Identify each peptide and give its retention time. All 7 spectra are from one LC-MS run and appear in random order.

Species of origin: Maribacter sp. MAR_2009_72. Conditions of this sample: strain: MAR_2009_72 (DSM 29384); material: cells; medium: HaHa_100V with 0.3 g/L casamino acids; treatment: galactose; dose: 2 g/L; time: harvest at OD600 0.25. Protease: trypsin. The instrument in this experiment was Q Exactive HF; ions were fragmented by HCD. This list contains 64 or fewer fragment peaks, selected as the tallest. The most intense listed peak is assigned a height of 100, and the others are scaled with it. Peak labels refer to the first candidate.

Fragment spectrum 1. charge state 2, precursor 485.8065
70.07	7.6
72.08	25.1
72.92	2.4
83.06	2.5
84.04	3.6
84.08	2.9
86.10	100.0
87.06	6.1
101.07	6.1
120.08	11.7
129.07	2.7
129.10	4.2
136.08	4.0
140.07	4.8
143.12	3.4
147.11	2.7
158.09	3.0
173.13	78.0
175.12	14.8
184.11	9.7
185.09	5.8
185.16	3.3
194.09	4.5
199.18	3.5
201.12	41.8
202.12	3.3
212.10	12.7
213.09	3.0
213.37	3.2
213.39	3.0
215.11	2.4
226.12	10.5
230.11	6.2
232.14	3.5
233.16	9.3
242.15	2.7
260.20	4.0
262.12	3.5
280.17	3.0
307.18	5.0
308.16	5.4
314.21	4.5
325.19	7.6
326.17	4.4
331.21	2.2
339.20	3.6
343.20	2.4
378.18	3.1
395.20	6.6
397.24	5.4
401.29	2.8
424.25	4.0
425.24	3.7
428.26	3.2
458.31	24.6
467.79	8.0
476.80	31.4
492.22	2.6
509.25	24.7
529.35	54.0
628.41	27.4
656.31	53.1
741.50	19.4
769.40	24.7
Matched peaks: Imm-V 72.08; Imm-Q-NH3 84.04; Imm-L/I 86.10; a1 101.07; internal AG 129.07; y1-NH3 158.09; y1 175.12; a2 202.12; b2-H2O 212.10; b2-NH3 213.09; b2 230.11; internal AGL 242.15; b3-H2O 325.19; b3-NH3 326.17; b3 343.20; y3 401.29; b4-H2O 424.25; b4-NH3 425.24; y4 458.31; precursor-H2O^2 476.80; y5 529.35; y6 628.41; y7 741.50
Candidate peptides:
1. QTLVAGLLR | firm
Looks chimeric with: SLIFNYGR [z=2] - b2 201.12; y2 232.14; b3 314.21; y3 395.20; y4 509.25; y5 656.31; y6 769.40
Eluted at 48.9 min

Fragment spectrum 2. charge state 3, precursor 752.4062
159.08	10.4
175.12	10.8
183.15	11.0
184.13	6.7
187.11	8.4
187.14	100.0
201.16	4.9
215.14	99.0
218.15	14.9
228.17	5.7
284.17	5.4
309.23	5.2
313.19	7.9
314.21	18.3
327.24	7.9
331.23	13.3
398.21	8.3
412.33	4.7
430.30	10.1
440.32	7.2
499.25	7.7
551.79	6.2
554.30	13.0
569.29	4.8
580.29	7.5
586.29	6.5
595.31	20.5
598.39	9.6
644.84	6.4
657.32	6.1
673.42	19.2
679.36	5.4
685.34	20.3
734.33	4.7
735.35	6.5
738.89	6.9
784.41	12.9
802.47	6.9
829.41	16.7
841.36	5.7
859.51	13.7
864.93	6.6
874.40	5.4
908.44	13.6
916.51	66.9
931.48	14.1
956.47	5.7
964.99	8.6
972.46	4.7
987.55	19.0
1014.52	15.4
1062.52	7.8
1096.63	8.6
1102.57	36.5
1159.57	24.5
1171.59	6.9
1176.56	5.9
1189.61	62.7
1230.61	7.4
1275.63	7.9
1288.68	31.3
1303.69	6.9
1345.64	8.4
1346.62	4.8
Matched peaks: b2 228.17; y2 284.17; b3-H2O 309.23; internal PSK 313.19; b3 327.24; y3 398.21; a4 412.33; b4 440.32; y5 554.30; y10^2 580.29; b6 598.39; y6 685.34; y7 784.41; y15^2 829.41; y16^2 864.93; y17^2 908.44; y8 931.48; y18-NH3^2 956.47; y18^2 964.99; y19^2 1014.52; y9 1062.52; b11 1096.63; y10 1159.57; y11 1230.61; y12 1345.64
Candidate peptides:
1. KVVISAPSKDAPMFVMGVNHK | firm
Looks chimeric with: TIVSNAGGEGSVVIAK [z=2] - b2 215.14; y2 218.15; b3 314.21; y3 331.23; y4 430.30; y7 673.42; y8 802.47; y10 916.51; y11 987.55; b13 1171.59
Eluted at 41.4 min

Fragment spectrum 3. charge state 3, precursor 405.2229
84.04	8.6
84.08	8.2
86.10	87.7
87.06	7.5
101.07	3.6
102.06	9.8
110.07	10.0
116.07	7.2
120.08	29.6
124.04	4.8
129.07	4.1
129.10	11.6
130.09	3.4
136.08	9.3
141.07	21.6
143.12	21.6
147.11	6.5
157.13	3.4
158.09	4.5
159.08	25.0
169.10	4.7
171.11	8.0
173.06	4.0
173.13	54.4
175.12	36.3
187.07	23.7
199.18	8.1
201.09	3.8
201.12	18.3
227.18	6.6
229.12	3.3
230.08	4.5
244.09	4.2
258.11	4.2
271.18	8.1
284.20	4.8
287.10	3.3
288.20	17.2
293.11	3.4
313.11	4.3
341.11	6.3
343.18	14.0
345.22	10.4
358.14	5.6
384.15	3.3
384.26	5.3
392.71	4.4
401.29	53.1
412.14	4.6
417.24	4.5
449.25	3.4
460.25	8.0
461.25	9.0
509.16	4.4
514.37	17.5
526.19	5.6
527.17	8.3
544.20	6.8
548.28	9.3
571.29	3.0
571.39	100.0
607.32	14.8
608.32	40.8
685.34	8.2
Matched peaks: Imm-E-H2O 84.04; Imm-L/I 86.10; Imm-N 87.06; internal AG-CO 101.07; Imm-E 102.06; internal AG 129.07; internal GI-CO 143.12; y1-NH3 158.09; a2 159.08; internal GI 171.11; internal GD 173.06; y1 175.12; b2 187.07; internal IL-CO 199.18; internal EA 201.09; internal IL 227.18; internal DN 230.08; internal AGD 244.09; b3 258.11; y2-NH3 271.18; internal GIL 284.20; internal GDN 287.10; y2 288.20; internal AGDN 358.14; y3-NH3 384.26; y3 401.29; b5-H2O 412.14; y4 514.37; b6-H2O 526.19; b6-NH3 527.17; b6 544.20; y5 571.39
Candidate peptides:
1. GEAGDNVGILLR | firm
Eluted at 49.2 min

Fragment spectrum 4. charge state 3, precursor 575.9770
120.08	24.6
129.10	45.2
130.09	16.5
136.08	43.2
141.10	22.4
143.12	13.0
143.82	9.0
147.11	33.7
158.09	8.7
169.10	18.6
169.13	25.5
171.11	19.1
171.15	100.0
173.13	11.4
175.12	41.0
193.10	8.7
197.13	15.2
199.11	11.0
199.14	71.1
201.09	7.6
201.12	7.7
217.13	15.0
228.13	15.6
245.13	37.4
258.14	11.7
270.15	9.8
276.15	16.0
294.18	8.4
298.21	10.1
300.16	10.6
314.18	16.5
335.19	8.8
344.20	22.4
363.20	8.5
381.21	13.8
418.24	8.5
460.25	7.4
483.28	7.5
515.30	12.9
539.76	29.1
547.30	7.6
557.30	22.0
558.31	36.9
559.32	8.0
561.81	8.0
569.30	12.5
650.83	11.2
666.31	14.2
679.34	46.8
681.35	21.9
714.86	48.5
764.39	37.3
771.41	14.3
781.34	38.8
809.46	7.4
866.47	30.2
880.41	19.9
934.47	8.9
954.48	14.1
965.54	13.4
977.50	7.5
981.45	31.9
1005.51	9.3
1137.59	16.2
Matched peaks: Imm-F 120.08; y1-H2O 129.10; y1-NH3 130.09; Imm-Y 136.08; internal VA-CO 143.12; y1 147.11; internal VA 171.11; a2 171.15; b2 199.14; internal VAG 228.13; y2 294.18; b3 298.21; y3-H2O 363.20; y3 381.21; y10^2 483.28; y12^2 569.30; y13^2 650.83; y14^2 679.34; y7 681.35; y15^2 714.86; y16^2 764.39; y8 809.46; y9 866.47; y10 965.54; y12 1137.59
Candidate peptides:
1. VVVAGYGDVGKGTAASFK | firm
Eluted at 40.5 min

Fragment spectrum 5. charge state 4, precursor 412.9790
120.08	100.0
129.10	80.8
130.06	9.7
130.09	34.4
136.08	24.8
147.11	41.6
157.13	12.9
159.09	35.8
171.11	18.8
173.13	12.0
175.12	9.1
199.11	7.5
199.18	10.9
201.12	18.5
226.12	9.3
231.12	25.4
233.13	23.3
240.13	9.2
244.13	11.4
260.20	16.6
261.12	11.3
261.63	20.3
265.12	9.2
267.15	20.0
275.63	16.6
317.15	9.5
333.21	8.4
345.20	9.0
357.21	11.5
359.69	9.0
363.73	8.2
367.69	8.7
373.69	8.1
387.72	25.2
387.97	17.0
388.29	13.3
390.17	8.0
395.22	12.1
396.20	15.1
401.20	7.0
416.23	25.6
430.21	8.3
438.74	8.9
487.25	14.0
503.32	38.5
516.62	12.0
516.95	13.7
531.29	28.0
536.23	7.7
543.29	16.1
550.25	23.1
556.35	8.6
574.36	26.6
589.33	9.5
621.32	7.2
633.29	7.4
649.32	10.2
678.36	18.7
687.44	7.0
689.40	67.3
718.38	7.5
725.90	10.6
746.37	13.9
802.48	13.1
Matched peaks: y1-H2O 129.10; y1-NH3 130.09; Imm-Y 136.08; y1 147.11; Imm-W 159.09; a2 171.11; b2 199.11; y2 260.20; y5^2 345.20; internal KDL 357.21; y12^4 387.72; y12^4 iso1 387.97; y3 388.29; internal PYE 390.17; y4 503.32; y12^3 516.62; y12^3 iso1 516.95; internal YEKD 536.23; internal IWDK 543.29; internal PYEKD 633.29; y5 689.40; y11^2 725.90; internal PYEKDL 746.37; y6 802.48
Candidate peptides:
1. TPYEKDLIWDKIK | firm
Looks chimeric with: HFQHLAGISVK [z=3] - y3 333.21; b4 550.25; y6 574.36; y7 687.44
Eluted at 46.7 min

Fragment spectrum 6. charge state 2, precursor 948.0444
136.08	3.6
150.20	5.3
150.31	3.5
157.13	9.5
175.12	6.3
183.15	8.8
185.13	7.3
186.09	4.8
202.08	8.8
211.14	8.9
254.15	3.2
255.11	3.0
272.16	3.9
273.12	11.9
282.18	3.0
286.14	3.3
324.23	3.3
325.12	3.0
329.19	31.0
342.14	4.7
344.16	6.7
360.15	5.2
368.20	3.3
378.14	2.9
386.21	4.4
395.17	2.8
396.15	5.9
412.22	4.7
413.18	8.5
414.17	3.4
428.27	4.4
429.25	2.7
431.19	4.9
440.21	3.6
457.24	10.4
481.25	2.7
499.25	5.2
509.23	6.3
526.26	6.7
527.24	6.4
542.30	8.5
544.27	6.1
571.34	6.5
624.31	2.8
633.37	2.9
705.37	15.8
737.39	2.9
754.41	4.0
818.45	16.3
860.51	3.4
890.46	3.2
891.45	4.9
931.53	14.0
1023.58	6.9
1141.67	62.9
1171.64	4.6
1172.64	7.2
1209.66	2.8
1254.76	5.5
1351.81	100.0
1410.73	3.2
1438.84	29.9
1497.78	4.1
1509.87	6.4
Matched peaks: Imm-Y 136.08; a2 157.13; y1 175.12; internal PL-CO 183.15; b2 185.13; internal NA 186.09; internal SN 202.08; internal PL 211.14; b3-H2O 254.15; b3 272.16; internal SNA 273.12; internal LPI 324.23; y3 329.19; internal SNAS 360.15; b4-H2O 368.20; b4 386.21; b5-NH3 440.21; b5 457.24; b6-H2O 526.26; b6-NH3 527.24; y5 542.30; b6 544.27; y10^2 571.34; y6 705.37; b8 754.41; y7 818.45; y8 931.53; y10 1141.67; y11 1254.76; y12 1351.81; y13 1438.84; y14 1509.87
Candidate peptides:
1. AISNASPLPIILYNVPGR | firm
Eluted at 69.7 min

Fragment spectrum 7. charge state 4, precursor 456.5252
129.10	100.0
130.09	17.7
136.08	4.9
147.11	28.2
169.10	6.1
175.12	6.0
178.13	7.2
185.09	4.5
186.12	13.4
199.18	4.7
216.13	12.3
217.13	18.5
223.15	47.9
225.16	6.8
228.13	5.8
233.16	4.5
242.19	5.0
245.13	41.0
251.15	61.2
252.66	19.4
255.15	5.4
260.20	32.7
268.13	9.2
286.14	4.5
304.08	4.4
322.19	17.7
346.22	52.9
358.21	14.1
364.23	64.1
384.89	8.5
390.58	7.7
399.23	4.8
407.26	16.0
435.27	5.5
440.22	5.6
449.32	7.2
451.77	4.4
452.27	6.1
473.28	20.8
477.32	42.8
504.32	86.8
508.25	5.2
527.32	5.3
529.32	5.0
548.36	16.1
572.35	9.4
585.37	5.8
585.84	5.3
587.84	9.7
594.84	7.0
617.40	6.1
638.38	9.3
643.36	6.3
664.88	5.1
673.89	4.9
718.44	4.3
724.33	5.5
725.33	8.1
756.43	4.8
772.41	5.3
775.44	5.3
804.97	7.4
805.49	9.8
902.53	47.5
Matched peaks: y1-H2O 129.10; y1-NH3 130.09; y1 147.11; internal PS 185.09; internal SK 216.13; internal PF-CO 217.13; a2 223.15; y2-H2O 242.19; internal PF 245.13; b2 251.15; y4^2 252.66; y2 260.20; internal PST-H2O 268.13; internal PST 286.14; b3-H2O 346.22; internal LPF 358.21; b3 364.23; internal PSTL 399.23; y3 407.26; a4 449.32; y8^2 451.77; precursor-NH3^4 452.27; b4 477.32; y4 504.32; b5 548.36; y11^2 587.84; b12-H2O^2 594.84; y5 617.40; y12^2 638.38; y13-H2O^2 664.88; y13^2 673.89; y6 718.44; b8-H2O 775.44; y7 805.49; y8 902.53
Candidate peptides:
1. HIIIATGSKPSTLPFIK | firm
Eluted at 45.3 min